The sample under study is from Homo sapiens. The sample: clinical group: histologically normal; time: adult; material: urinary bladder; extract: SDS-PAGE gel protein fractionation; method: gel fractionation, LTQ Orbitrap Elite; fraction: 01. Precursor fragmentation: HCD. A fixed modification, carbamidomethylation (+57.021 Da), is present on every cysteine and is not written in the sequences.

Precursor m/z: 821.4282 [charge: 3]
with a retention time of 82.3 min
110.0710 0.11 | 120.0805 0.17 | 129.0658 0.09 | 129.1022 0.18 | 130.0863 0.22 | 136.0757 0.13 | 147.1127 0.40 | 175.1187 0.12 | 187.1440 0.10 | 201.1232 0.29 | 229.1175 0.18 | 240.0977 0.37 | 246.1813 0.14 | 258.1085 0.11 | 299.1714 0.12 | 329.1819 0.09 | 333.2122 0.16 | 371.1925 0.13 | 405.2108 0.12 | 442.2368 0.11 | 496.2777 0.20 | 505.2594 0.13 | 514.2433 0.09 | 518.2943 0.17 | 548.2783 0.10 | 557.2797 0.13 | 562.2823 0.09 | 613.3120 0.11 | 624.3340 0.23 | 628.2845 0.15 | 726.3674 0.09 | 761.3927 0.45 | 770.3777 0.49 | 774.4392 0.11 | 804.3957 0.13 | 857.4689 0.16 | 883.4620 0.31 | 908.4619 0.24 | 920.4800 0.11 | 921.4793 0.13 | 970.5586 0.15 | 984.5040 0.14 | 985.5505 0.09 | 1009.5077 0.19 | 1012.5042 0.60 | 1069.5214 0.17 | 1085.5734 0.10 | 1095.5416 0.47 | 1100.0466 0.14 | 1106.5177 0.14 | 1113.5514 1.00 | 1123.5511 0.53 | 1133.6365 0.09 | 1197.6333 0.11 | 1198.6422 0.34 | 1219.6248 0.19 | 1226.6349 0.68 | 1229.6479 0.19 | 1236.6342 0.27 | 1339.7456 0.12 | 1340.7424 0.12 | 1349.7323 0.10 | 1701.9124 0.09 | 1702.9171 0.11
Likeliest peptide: [Acetyl]-SQLERNIETIINTFHQYSVK
ID confidence: near certain
Mods: acetylation on the N-terminus
Precursor mass error: +1.1 ppm
Intensity explained: 71%
Protein: Protein S100-A9 (S100A9, P06702)
Residues: 6-25
Organism: Homo sapiens
Order not fixed by the main ion series: S1-Q2, E4-N6
Peak identities:
110.0710 0.11 (imm(H)) | 120.0805 0.17 (imm(F)) | 129.0658 0.09 (?) | 129.1022 0.18 (y1-H2O) | 130.0863 0.22 (y1-NH3) | 136.0757 0.13 (imm(Y)) | 147.1127 0.40 (y1) | 175.1187 0.12 (?) | 187.1440 0.10 (?) | 201.1232 0.29 (?) | 229.1175 0.18 (?) | 240.0977 0.37 (b2-H2O) | 246.1813 0.14 (y2) | 258.1085 0.11 (b2) | 299.1714 0.12 (?) | 329.1819 0.09 (INT internal) | 333.2122 0.16 (y3) | 371.1925 0.13 (b3) | 405.2108 0.12 (?) | 442.2368 0.11 (b7²⁺) | 496.2777 0.20 (y4) | 505.2594 0.13 (y8²⁺) | 514.2433 0.09 (TFHQ internal) | 518.2943 0.17 (?) | 548.2783 0.10 (b9-H2O²⁺) | 557.2797 0.13 (b9²⁺) | 562.2823 0.09 (y9²⁺) | 613.3120 0.11 (?) | 624.3340 0.23 (y5) | 628.2845 0.15 (?) | 726.3674 0.09 (?) | 761.3927 0.45 (y6) | 770.3777 0.49 (b6) | 774.4392 0.11 (?) | 804.3957 0.13 (?) | 857.4689 0.16 (?) | 883.4620 0.31 (b7) | 908.4619 0.24 (y7) | 920.4800 0.11 (?) | 921.4793 0.13 (?) | 970.5586 0.15 (?) | 984.5040 0.14 (a8) | 985.5505 0.09 (?) | 1009.5077 0.19 (y8) | 1012.5042 0.60 (b8) | 1069.5214 0.17 (?) | 1085.5734 0.10 (?) | 1095.5416 0.47 (b9-H2O) | 1100.0466 0.14 (b18-H2O²⁺) | 1106.5177 0.14 (y9-NH3) | 1113.5514 1.00 (b9) | 1123.5511 0.53 (y9) | 1133.6365 0.09 (?) | 1197.6333 0.11 (?) | 1198.6422 0.34 (a10) | 1219.6248 0.19 (?) | 1226.6349 0.68 (b10) | 1229.6479 0.19 (?) | 1236.6342 0.27 (y10) | 1339.7456 0.12 (?) | 1340.7424 0.12 (?) | 1349.7323 0.10 (?) | 1701.9124 0.09 (?) | 1702.9171 0.11 (?)